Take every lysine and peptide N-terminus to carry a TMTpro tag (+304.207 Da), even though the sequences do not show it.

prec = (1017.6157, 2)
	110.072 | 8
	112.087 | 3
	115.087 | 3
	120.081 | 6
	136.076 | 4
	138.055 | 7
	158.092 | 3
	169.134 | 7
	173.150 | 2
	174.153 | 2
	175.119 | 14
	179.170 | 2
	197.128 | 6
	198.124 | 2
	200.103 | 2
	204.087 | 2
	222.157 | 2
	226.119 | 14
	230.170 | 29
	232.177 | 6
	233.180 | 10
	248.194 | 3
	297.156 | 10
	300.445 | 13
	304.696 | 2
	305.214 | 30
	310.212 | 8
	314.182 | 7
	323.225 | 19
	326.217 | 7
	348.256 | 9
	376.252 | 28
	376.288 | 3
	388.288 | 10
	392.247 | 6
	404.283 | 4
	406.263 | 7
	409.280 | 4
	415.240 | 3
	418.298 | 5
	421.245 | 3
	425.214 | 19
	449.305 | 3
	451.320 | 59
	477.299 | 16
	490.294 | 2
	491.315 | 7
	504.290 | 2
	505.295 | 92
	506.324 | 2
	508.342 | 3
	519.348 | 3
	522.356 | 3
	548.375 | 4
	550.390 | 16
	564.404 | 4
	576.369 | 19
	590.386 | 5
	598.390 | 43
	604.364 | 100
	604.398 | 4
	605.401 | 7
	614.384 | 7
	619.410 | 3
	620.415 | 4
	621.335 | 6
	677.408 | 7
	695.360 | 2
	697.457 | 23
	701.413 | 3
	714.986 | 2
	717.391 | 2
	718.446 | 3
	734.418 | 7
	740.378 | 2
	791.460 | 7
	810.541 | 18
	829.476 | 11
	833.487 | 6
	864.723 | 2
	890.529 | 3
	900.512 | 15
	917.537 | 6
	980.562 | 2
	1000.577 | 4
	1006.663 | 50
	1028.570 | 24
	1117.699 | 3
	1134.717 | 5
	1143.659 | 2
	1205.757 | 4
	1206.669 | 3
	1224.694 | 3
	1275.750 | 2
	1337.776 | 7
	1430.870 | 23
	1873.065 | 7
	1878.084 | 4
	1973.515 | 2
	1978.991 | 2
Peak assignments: 120.081 (immonium F) | 169.134 (VP-CO internal) | 197.128 (VP internal) | 198.124 (PQ-CO internal) | 200.103 (QA internal) | 226.119 (PQ internal) | 297.156 (PQA internal) | 305.214 (tag ion) | 310.212 (PVL internal) | 348.256 (a1) | 376.252 (b1) | 409.280 (PVLV internal) | 425.214 (PQAQ internal) | 451.320 (y1) | 477.299 (a2) | 505.295 (b2) | 576.369 (a3) | 598.390 (y2) | 604.364 (b3) | 621.335 (PQAQPV internal) | 697.457 (y3) | 701.413 (b4) | 810.541 (y4) | 829.476 (b5) | 900.512 (b6) | 1000.577 (a7) | 1006.663 (y6) | 1028.570 (b7) | 1117.699 (y7-NH3) | 1134.717 (y7) | 1205.757 (y8) | 1224.694 (b9) | 1337.776 (b10) | 1430.870 (y10)
Top candidate: AEVPQAQPVLVFK
ID confidence: very strong, 99%
Modified residues: only the fixed ones; Elemental formula: C83[13C]14H158N18[15N]4O24; Share of listed intensity explained: 66%; Bond coverage: 11 of 12; From protein: Aspartate aminotransferase, cytoplasmic (GOT1, P17174); Protein positions: 8-20; Specificity: one end was not made by the enzyme

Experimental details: The biological material was derived from Homo sapiens. The sample was digested using trypsin. Acquisition was done on Q Exactive HF-X. Multiply charged fragments may be listed at their singly charged m/z, since the data were charge-deconvoluted.